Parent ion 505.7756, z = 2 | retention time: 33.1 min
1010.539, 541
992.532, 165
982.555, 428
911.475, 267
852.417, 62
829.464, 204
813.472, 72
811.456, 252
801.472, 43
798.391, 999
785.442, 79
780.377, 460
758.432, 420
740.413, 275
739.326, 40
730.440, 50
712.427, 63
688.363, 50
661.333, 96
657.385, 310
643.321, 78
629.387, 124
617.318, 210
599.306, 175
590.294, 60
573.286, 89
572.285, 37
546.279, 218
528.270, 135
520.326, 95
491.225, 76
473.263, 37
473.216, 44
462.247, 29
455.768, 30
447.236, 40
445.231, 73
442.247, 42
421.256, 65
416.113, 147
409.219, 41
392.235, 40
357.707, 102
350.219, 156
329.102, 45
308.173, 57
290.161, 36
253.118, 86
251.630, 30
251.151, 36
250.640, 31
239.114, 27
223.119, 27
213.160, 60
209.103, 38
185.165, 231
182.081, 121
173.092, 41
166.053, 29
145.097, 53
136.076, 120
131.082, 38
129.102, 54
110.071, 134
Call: VLHAVHTAY
ID confidence: secure, 99%
Other contenders: none
Elemental formula: C47H71N13O12
Monoisotopic mass: 1009.5345 Da
Mass error: +2.1 ppm
Share of listed intensity explained: 67%
Bond coverage: 8 of 8
Protein match: Nitric oxide synthase, inducible (NOS2, P35228)
Residues: 1037-1045
Organism: Homo sapiens
Order not shown by the fragments: none
Fragment ions:
1010.539, 541 [p]
992.532, 165 [?]
982.555, 428 [?]
911.475, 267 [y8]
852.417, 62 [?]
829.464, 204 [b8]
813.472, 72 [?]
811.456, 252 [b8-H2O]
801.472, 43 [a8]
798.391, 999 [y7]
785.442, 79 [?]
780.377, 460 [y7-H2O]
758.432, 420 [b7]
740.413, 275 [?]
739.326, 40 [?]
730.440, 50 [a7]
712.427, 63 [?]
688.363, 50 [?]
661.333, 96 [y6]
657.385, 310 [b6]
643.321, 78 [y6-H2O]
629.387, 124 [a6]
617.318, 210 [?]
599.306, 175 [?]
590.294, 60 [y5]
573.286, 89 [?]
572.285, 37 [y5-H2O]
546.279, 218 [?]
528.270, 135 [?]
520.326, 95 [b5]
491.225, 76 [y4]
473.263, 37 [?]
473.216, 44 [y4-H2O]
462.247, 29 [?]
455.768, 30 [?]
447.236, 40 [y8-H2O++]
445.231, 73 [int HAVH]
442.247, 42 [?]
421.256, 65 [b4]
416.113, 147 [?]
409.219, 41 [int AVHT]
392.235, 40 [?]
357.707, 102 [?]
350.219, 156 [b3]
329.102, 45 [?]
308.173, 57 [int HAV]
290.161, 36 [?]
253.118, 86 [y2]
251.630, 30 [?]
251.151, 36 [int LH]
250.640, 31 [?]
239.114, 27 [int HT]
223.119, 27 [?]
213.160, 60 [b2]
209.103, 38 [int HA]
185.165, 231 [a2]
182.081, 121 [y1]
173.092, 41 [int TA]
166.053, 29 [?]
145.097, 53 [int TA-CO]
136.076, 120 [imm(Y)]
131.082, 38 [?]
129.102, 54 [?]
110.071, 134 [imm(H)]

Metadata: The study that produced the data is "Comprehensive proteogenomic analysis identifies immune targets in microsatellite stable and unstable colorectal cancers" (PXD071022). In terms of species, the sample is from Homo sapiens. The sample: material: primary tumor tissue (colon); clinical group: colorectal adenocarcinoma; extract: HLA class I peptides (W6/32 immunoprecipitation). No protease was added before measurement. Mass spectrometer used: Orbitrap Ascend.